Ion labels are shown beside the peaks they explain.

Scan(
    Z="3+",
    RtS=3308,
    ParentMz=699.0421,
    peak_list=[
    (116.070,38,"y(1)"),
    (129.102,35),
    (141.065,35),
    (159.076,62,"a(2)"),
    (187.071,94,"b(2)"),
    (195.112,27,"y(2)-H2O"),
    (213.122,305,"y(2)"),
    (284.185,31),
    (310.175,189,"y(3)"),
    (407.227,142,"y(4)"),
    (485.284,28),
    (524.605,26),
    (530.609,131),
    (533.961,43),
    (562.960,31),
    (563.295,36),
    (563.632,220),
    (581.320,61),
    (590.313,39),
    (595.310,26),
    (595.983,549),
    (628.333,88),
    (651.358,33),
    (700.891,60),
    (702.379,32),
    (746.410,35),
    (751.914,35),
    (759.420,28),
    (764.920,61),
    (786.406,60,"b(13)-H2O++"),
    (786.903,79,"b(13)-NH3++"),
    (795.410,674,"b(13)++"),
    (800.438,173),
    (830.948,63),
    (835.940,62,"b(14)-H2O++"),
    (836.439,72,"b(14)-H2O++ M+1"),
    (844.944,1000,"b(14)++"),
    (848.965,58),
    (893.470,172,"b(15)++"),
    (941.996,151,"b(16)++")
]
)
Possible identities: {"GEAQVKIWRRSYDVPPPP": "90%"}
Modified residues: none | Elemental formula: C96H147N27O26 | Bonds covered: 6 of 17 | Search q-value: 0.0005 | Order not fixed by the main ion series: G1-E2, A3-D13

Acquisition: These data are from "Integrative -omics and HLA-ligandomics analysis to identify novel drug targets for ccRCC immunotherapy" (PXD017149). The specimen is from Homo sapiens. Conditions of this sample: material: tumor tissue; clinical group: clear cell renal cell carcinoma; extract: HLA class II peptides (Tü39 and L243 immunoprecipitation). Digestion protocol: none (no protease). Acquisition details: instrument LTQ Orbitrap, fragmentation HCD.